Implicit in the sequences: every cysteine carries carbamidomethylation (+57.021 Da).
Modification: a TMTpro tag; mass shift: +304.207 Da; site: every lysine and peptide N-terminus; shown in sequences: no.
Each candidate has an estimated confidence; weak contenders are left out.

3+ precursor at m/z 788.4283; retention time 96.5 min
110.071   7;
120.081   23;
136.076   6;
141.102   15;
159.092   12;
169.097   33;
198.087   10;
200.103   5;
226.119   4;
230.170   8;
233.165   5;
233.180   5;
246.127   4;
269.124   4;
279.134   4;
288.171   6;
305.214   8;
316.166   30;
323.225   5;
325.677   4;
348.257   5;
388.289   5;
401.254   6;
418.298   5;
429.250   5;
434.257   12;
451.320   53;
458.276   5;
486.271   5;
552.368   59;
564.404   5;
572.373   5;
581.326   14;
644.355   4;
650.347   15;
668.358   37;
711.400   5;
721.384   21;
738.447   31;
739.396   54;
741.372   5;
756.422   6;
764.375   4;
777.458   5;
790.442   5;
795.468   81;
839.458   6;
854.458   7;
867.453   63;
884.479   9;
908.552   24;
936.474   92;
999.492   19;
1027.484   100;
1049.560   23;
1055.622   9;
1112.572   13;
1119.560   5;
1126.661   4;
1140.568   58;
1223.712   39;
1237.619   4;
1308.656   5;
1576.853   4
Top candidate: EFSAQCIPAFLGWTK
P(correct): 99%
Other candidates: none in contention
Modified residues: only the fixed ones
Calculated mass: 2362.2641 Da
Mass error: -0.4 ppm
Bonds covered: 14 of 14
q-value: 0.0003
Order not shown by the fragments: none
Assignments: b6 1027.484 | y4 795.468 | b5 867.453 | y2 552.368 | b7 1140.568 | b4 739.396 | y1 451.320 | y8 1223.712 | b3 668.358 | internal PA 169.097 | y3 738.447 | internal PAF 316.166 | y5 908.552 | immonium F 120.081 | b4-H2O 721.384 | a6 999.492 | internal PA-CO 141.102 | b3-H2O 650.347 | b2 581.326 | a7 1112.572 | b1 434.257 | immonium W 159.092 | y6 1055.622 | cleaved tag 305.214 | y12-H2O^2 839.458 | internal IPAF 429.250 | internal AQ 200.103 | y4-H2O 777.458 | a4 711.400 | b9 1308.656 | internal PAFLG 486.271 | y7 1126.661 | b8 1237.619

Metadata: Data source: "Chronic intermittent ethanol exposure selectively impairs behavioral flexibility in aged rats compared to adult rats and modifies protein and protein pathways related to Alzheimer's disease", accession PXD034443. The material is from Rattus norvegicus. Conditions of this sample: material: hippocampus; time: aged (70 weeks old at start); tmt mix: ethanol gavage and water gavage rats; fraction: 18. Protease for the digest: trypsin. Data acquired on Q Exactive HF.